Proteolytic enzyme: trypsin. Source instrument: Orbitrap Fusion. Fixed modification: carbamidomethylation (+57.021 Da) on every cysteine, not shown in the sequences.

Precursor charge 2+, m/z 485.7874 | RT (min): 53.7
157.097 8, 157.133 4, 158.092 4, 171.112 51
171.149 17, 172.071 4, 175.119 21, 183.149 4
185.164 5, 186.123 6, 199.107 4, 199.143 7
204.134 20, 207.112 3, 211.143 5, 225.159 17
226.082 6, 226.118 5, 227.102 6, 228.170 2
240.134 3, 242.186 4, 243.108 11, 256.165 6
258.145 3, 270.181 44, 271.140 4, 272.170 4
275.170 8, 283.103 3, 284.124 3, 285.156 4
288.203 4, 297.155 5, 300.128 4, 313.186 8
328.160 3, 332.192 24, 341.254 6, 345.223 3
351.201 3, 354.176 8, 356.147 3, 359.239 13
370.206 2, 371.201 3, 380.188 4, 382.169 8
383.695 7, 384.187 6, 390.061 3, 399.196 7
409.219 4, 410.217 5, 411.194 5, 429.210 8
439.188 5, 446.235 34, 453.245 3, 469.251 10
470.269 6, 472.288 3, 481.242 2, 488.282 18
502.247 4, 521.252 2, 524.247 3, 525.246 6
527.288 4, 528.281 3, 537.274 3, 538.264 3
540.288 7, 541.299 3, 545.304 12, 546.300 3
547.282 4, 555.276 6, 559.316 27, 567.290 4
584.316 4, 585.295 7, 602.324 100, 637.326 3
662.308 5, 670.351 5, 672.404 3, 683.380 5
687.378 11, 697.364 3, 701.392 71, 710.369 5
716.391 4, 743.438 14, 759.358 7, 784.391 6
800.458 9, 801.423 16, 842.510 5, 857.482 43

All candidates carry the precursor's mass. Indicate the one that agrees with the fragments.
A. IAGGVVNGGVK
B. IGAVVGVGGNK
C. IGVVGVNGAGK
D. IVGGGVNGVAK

Which one? C, IGVVGVNGAGK. Matched fragment ions of the b and y series: 2 for A, 3 for B, 12 for C and 5 for D.

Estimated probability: 99%
Marked peaks: 157.10 [int(GV)]; 171.11 [b2]; 171.15 [int(VV-CO)]; 172.07 [int(NG)]; 186.12 [y2-H2O]; 199.14 [int(VV)]; 204.13 [y2]; 242.19 [a3]; 243.11 [int(NGA)]; 256.17 [int(GVV)]; 258.15 [y3-NH3]; 270.18 [b3]; 271.14 [int(GVN)]; 275.17 [y3]; 300.13 [int(NGAG)]; 313.19 [int(GVVG)]; 328.16 [int(GVNG)]; 332.19 [y4]; 351.20 [y8 2+]; 370.21 [int(VGVN)]; 429.21 [y5-NH3]; 446.24 [y5]; 528.28 [y6-NH3]; 545.30 [y6]; 585.30 [y7-NH3]; 602.32 [y7]; 701.39 [y8]; 800.46 [y9]; 857.48 [y10]
Likely interfering peptide: GLNQAEALR, charge 2, m/z 486.27; its peaks: 175.12 [y1]; 285.16 [b3]; 288.20 [y2]; 359.24 [y3]; 488.28 [y4]; 559.32 [y5]; 687.38 [y6]; 801.42 [y7]